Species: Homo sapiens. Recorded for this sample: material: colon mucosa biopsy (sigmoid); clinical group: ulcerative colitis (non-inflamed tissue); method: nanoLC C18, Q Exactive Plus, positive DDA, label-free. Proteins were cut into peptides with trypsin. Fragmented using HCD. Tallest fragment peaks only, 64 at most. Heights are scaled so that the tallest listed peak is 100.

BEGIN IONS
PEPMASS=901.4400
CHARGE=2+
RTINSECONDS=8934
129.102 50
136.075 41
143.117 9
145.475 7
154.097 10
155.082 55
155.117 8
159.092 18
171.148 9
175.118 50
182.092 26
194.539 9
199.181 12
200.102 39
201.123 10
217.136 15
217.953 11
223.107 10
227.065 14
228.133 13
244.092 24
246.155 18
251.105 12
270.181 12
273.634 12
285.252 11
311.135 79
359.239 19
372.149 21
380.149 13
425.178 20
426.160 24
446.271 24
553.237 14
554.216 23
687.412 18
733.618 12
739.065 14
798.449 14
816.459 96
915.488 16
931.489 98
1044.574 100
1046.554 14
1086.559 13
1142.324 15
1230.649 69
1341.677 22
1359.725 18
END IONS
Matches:
1. QAQDQWLDEQLSIAR via the M+1 peak	probable, 85%
Neutral mass: 1800.865 Da (M+1 peak)
Matched peaks:
* 1044.574 = y9
* 931.489 = y8
* 816.459 = y7
* 311.135 = b3-NH3
* 1230.649 = y10
* 175.118 = y1
* 200.102 = b2
* 182.092 = b2-H2O
* 244.092 = int(QD)
* 446.271 = y4
* 426.160 = b4-NH3
* 554.216 = b5-NH3
* 1341.677 = y11-NH3
* 372.149 = int(QDQ)
* 425.178 = b4-H2O
* 359.239 = y3
* 687.412 = y6
* 159.092 = Imm-W
* 246.155 = y2
* 553.237 = b5-H2O
* 798.449 = y7-H2O
* 201.123 = int(LS)